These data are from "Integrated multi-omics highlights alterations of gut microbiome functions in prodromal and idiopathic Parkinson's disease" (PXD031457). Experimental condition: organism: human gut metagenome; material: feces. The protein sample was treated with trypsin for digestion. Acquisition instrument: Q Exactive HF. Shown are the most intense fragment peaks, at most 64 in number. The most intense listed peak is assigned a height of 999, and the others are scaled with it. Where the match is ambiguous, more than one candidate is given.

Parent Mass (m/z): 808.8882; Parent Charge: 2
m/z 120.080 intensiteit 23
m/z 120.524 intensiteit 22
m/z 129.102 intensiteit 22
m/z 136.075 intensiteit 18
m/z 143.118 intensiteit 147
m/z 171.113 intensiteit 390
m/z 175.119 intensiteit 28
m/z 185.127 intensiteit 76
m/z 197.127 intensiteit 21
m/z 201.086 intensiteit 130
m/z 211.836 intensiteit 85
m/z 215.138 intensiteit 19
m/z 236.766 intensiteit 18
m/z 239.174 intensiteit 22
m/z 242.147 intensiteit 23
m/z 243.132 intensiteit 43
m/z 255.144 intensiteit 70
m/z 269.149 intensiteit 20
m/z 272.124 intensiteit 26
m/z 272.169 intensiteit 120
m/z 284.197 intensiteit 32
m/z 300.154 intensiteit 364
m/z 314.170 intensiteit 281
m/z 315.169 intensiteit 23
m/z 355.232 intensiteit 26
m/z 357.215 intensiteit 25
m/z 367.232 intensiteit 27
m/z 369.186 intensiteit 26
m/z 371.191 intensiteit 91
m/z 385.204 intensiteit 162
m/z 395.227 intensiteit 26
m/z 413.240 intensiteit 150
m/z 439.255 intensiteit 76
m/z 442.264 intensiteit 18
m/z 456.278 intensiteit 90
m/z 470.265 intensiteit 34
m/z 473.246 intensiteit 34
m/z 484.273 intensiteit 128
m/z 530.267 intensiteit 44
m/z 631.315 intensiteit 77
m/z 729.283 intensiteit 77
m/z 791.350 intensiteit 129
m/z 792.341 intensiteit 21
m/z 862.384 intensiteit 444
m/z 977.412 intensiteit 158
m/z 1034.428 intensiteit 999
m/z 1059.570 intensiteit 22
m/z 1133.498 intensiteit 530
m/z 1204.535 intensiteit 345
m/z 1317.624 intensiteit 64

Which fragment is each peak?
y1 +R = 175.119, y2 +P = 272.169, y4 +SN = 473.246, y5 +G = 530.267, y6 +T = 631.315, y7 +C(cam) = 791.350, y8 +A = 862.384, y9 +D = 977.412, y10 +G = 1034.428, y11 +V = 1133.498, y12 +A = 1204.535, y13 +L = 1317.624, b2 +VA = 171.113, b3 +E = 300.154, b4 +L = 413.240, b5 +A = 484.273, y2-NH3 = 255.144, y3-NH3 = 369.186, b4-H2O = 395.227, a2 = 143.118, a5 = 456.278, int(LA) = 185.127, int(AE) = 201.086, int(EL-CO) = 215.138, int(EL) = 243.132, int(VGD) = 272.124, int(LAV) = 284.197, int(AEL) = 314.170

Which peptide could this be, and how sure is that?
{"VAELAVGDAC(cam)TGSNPR": "99%"}

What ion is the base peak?
m/z 1034.428 = y10; the last 10 residues (GDACTGSNPR), charge 1+.